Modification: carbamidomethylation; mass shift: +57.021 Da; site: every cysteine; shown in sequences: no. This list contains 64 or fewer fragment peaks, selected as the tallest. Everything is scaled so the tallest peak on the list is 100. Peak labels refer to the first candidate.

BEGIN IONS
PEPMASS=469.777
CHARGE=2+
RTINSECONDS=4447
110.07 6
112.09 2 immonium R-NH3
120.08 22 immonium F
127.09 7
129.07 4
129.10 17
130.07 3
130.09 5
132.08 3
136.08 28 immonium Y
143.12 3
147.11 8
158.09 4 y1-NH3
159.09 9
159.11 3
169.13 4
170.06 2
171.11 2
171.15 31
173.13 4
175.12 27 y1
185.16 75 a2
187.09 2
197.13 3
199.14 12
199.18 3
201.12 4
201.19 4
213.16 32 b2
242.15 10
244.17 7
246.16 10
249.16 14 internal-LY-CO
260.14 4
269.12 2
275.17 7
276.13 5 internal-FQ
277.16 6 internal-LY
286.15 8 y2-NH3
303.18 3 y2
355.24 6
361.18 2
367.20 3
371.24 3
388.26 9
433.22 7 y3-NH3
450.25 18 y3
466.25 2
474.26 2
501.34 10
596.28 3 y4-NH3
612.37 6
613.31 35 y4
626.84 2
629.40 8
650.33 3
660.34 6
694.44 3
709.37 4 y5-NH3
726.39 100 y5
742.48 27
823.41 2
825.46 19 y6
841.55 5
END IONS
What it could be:
* IVLYFQR, 99%
Matched intensity: 60%
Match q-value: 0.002
Protein's organism: Tenebrio molitor
Residues the ladder does not order: none

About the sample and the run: Derived from Tenebrio molitor. Experimental condition: material: ovary; time: 1 days post-eclosion. Cleavage enzyme: trypsin. Precursors were fragmented using HCD; instrument: Q Exactive HF.